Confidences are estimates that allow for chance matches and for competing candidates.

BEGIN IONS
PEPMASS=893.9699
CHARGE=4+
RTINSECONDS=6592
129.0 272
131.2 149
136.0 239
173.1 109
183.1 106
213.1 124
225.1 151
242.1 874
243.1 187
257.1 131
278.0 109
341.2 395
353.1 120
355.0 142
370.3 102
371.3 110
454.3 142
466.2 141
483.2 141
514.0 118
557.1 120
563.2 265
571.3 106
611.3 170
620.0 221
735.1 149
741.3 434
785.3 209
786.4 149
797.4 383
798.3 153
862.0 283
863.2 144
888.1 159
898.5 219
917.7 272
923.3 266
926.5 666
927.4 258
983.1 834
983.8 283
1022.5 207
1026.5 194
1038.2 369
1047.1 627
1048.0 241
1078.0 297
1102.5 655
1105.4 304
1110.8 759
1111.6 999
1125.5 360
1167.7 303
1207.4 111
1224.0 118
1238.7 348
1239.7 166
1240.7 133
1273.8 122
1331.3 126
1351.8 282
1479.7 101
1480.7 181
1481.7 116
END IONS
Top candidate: IQVLTDKIDVLLQQIEELGSEGKVEEAQGMMK via the M+1 peak
Certainty: 90%
Other contenders: -
Cleavages seen: 18 of 31
Order taken from the database: I1-Q2, T5-I8, G19-K23, E25-Q28, G29-M30, M31-K32
Peak annotations: 129.0 is y1-H2O, 225.1 is b2-NH3, 242.1 is b2, 278.0 is y2, 341.2 is b3, 454.3 is b4, 466.2 is y4, 514.0 is b9 2+, 620.0 is b11 2+, 741.3 is y20 3+ or y14 2+, 797.4 is y15 2+, 862.0 is y16 2+, 923.3 is y8, 926.5 is y17 2+, 983.1 is y18 2+, 1022.5 is y9, 1026.5 is b9, 1047.1 is y19 2+ or b18 2+, 1078.0 is y29 3+, 1110.8 is y20 2+ or y30 3+, 1125.5 is b10, 1167.7 is y21 2+, 1224.0 is y22 2+, 1238.7 is b11, 1239.7 is b11 isotope, 1273.8 is y23 2+, 1331.3 is y24 2+, 1351.8 is b12, 1479.7 is b13, 1480.7 is y14, 1481.7 is y14 isotope

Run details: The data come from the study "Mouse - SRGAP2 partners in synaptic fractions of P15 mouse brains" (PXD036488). Sample origin: Mus musculus. Conditions of this sample: strain: Swiss; material: brain synaptic membrane fraction; time: postnatal day 15; extract: co-immunoprecipitation, on-bead tryptic digest. The peptides result from digestion with trypsin. Instrument: Orbitrap Fusion (fragmentation by HCD). Expect fragment mass errors of up to 0.5 m/z.